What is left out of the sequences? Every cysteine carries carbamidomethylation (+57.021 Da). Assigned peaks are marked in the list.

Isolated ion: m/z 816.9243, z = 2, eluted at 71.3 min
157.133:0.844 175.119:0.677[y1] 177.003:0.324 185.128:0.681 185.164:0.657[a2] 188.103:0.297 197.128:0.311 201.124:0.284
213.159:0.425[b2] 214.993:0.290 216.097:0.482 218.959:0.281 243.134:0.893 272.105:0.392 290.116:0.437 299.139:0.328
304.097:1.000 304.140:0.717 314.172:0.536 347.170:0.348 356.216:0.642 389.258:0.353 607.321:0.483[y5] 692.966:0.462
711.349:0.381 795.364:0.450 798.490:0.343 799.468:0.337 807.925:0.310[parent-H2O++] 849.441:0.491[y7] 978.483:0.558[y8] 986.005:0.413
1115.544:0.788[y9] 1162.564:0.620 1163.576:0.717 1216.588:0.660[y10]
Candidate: VLGFTHEEITSMLR (99%)
Mods: none
Calculated monoisotopic mass: 1631.8341 Da
Backbone bonds with an ion: 7 of 13
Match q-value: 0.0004
Source protein: Myosin heavy chain 14 (MYH14, A0AAA9S4Q7)
Neutral mass: 1631.834 Da
Residues the ladder does not order: V1-L2, G3-F4, E8-I9, T10-L13

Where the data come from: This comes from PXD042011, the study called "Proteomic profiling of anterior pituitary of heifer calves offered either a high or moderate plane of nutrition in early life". The analysed material came from Bos taurus. Recorded for this sample: material: anterior pituitary; time: 21 weeks of age. Digestion: trypsin. Fragmentation: HCD; instrument: Q Exactive HF.